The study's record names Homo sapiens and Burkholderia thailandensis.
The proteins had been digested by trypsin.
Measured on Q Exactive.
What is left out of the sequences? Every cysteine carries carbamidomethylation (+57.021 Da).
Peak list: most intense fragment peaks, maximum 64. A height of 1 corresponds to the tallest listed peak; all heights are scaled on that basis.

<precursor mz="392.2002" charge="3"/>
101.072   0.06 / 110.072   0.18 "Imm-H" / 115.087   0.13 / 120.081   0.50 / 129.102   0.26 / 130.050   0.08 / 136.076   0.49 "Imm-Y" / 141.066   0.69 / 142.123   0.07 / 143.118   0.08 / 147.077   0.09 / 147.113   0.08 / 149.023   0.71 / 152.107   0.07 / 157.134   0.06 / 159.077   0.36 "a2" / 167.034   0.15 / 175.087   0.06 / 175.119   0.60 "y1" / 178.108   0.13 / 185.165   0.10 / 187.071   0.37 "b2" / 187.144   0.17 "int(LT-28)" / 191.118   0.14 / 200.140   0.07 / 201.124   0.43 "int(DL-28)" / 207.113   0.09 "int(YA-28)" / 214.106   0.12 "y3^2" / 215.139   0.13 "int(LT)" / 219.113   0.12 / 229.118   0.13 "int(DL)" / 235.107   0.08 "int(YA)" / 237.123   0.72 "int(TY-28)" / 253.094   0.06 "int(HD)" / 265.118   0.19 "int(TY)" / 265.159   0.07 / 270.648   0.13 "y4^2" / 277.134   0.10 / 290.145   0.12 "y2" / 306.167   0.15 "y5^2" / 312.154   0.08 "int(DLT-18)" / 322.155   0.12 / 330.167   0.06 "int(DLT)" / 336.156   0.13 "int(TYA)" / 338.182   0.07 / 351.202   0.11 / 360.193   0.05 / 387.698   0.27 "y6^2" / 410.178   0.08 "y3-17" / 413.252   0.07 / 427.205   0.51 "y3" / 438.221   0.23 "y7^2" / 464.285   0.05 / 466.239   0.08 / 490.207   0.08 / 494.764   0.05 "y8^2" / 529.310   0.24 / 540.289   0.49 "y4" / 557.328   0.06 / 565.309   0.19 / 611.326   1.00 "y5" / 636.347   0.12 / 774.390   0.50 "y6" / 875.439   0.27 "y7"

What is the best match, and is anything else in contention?
ADLTYAIHDR
Match confidence: high, 99%